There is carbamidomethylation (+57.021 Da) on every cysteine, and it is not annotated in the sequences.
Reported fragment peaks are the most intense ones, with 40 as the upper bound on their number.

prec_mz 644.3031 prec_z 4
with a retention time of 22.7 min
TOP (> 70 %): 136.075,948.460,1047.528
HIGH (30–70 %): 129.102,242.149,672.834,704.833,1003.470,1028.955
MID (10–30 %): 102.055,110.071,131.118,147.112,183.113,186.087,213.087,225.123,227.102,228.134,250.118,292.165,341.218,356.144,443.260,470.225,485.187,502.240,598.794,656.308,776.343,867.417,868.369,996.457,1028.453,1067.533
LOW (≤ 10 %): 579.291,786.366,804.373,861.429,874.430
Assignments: y1 147.112; y4 502.240; y7 868.369; y8 996.457; y10++ 598.794; y11++ 656.308; y12++ 704.833; y12+++ 470.225; y13++ 786.366; y17++ 1028.453; b2 228.134; b7 874.430; b8 1003.470; y1-H2O 129.102; y7-CH4SO 804.373; y12-CH4SO++ 672.834; internal PEE 356.144; internal PEEE 485.187; Imm-E 102.055; Imm-H 110.071; Imm-Y 136.075; y17++ isotope 1028.955
Potential peptides:
#1 LNYKPEEEYPDLSKHNN(+0.98)HM(+15.99)AK, uncertain, 55%
#2 LNYKPEEEYPDLSKHN(+0.98)NHM(+15.99)AK, uncertain, 40%
Same sequence; the site is what is uncertain.
Taxon: Homo sapiens

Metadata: Sample origin: Homo sapiens. The sample: material: right atrium biopsy; clinical group: mitral valve regurgitation; fraction: 3. Digestion of the proteins employed trypsin. The peptide ions were fragmented by HCD; the mass spectrometer was Q Exactive.